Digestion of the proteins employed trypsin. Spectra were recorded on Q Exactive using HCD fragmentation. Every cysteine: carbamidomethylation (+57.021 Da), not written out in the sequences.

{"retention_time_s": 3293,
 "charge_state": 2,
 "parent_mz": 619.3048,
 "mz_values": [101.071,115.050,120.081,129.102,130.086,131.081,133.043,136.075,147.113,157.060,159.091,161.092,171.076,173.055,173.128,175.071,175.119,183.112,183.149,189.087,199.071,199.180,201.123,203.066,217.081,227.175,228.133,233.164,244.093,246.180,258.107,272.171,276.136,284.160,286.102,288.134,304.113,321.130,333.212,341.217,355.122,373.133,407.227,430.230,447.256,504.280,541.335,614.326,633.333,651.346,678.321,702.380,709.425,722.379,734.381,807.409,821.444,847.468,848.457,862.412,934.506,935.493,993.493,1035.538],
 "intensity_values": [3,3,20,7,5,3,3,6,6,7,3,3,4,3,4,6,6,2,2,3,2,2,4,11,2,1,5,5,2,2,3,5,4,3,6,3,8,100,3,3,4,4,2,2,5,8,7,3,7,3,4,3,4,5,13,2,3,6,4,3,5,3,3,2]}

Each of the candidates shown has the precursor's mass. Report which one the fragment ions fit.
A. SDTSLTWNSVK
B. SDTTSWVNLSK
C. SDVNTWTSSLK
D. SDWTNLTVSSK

A: SDTSLTWNSVK.

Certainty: 99%
Explained peaks: 147.113: y(1), 246.180: y(2), 333.212: y(3), 447.256: y(4), 633.333: y(5), 734.381: y(6), 847.468: y(7), 934.506: y(8), 1035.538: y(9), 203.066: b(2), 304.113: b(3), 129.102: y(1)-H2O, 130.086: y(1)-NH3, 430.230: y(4)-NH3, 286.102: b(3)-H2O, 373.133: b(4)-H2O, 175.071: a(2), 159.091: Imm-W